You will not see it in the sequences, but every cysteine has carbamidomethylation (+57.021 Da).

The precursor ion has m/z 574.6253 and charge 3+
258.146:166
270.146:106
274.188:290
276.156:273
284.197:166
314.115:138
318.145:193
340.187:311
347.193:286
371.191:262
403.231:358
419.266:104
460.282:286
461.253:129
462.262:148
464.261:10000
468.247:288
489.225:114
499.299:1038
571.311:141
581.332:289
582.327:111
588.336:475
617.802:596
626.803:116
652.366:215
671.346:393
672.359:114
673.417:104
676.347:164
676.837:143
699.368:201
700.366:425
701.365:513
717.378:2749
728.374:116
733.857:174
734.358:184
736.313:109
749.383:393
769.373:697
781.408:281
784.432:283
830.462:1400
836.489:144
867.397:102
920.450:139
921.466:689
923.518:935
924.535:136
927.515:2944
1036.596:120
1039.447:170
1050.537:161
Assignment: ALADVW[+15.9949]EHLGDPVQR
Assignment confidence: uncertain
Observed mass: 1720.854 Da
Fragment annotation:
499.299: y4
769.373: y13++
617.802: y10-H2O++
671.346: y6
784.432: y7
371.191: b4
734.358: y12++ isotope
733.857: y12++
676.347: y11++
1050.537: y9
461.253: y8++
626.803: y10++

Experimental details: organism=Myxococcus xanthus DK 1622. Sample conditions: strain: DK1622 background; material: cells. Cleaved with trypsin. Measured on Orbitrap Exploris 480 (HCD).